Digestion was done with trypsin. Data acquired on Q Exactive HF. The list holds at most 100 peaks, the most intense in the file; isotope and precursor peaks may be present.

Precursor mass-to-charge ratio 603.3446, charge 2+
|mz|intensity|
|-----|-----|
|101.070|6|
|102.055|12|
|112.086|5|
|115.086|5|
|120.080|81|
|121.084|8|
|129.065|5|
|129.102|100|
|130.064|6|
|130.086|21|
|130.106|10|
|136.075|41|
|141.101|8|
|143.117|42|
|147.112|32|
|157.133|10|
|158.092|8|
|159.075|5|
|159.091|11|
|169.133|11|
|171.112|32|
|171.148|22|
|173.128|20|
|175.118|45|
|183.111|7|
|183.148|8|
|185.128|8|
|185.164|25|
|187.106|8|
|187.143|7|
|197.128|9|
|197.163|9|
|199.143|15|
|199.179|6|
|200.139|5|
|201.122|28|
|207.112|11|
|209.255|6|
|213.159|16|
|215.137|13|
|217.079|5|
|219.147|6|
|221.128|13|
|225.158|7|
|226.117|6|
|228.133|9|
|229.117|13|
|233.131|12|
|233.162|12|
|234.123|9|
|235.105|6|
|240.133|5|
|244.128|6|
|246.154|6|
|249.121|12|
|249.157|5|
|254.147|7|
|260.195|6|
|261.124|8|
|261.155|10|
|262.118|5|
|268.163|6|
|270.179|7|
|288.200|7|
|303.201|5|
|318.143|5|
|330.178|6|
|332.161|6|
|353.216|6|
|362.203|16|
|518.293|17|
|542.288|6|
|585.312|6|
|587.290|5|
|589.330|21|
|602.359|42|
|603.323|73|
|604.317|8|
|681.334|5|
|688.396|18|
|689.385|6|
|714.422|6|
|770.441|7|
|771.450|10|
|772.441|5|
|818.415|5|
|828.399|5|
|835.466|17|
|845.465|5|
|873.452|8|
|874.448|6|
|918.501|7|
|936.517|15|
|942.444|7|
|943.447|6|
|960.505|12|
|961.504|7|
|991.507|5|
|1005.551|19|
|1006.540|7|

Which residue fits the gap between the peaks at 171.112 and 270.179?
Spacing 99.067 -> valine (V), residue mass 99.068.

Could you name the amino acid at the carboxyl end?
Lysine (K).

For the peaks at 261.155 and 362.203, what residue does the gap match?
The separation is 101.048, consistent with threonine (T) at residue mass 101.048.

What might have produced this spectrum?
GIVTFVAGVTNK - 0.99

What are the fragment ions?
  120.08 immonium F
  121.08 immonium F 13C
  129.10 y1-18
  130.09 y1-17
  130.11 y1-18 13C
  143.12 a2
  147.11 y1
  171.11 b2
  228.13 int(VAG)
  244.13 y2-17
  261.16 y2
  270.18 b3
  353.22 b4-18
  362.20 y3
  518.29 b5
  589.33 y6
  688.40 b7
  835.47 y8
  918.50 y9-18
  936.52 y9